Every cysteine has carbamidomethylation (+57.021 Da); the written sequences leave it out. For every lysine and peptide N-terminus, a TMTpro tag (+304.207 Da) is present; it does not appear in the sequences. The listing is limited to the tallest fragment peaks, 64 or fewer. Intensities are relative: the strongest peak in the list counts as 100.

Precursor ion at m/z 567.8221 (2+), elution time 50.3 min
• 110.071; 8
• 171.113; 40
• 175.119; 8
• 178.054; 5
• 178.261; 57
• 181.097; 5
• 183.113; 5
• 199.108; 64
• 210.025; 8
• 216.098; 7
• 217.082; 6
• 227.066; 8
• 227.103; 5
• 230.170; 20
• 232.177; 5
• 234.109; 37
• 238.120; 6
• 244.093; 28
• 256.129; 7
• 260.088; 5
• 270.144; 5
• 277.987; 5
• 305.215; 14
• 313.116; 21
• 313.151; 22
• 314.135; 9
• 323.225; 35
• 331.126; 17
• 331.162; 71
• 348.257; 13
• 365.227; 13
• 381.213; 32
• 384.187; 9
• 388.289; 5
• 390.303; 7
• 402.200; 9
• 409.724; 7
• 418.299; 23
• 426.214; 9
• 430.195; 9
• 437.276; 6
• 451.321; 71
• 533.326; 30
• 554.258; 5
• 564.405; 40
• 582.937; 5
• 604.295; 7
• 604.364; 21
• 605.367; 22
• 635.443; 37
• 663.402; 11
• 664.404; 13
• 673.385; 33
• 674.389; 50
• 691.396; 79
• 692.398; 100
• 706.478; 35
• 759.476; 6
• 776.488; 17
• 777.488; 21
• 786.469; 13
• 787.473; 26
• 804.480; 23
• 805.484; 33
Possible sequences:
#1 IDASLPTN - 99%
Modifications: only the fixed ones
Monoisotopic mass: 1133.6253 Da
Precursor error: +3.8 ppm
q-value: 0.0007
Protein: T-complex protein 11-like protein 2 (Tcp11l2, Q8K1H7)
Residues: 510-517
Organism: Mus musculus
Annotated peaks:
ion	m/z
y2-H2O	216.098
y2-NH3	217.082
y2	234.109
intact tag	305.215
y3-H2O	313.151
y3-NH3	314.135
y3	331.162
a1	390.303
b1	418.299
b2	533.326
b3	604.364
a4	663.402
b4-H2O	673.385
b4	691.396
a5	776.488
b5-H2O	786.469
b5	804.480

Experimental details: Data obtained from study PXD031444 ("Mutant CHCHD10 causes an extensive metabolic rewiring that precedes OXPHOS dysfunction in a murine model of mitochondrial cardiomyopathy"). Sample: Mus musculus. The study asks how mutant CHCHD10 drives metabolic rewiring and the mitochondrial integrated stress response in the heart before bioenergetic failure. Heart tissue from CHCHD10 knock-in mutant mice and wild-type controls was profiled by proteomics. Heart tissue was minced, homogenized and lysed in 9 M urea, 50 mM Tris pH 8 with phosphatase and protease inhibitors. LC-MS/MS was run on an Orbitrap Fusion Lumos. Sample details: material: heart. Proteins were digested with trypsin. Mass spectrometer: Orbitrap Fusion Lumos. Fragmentation method: HCD.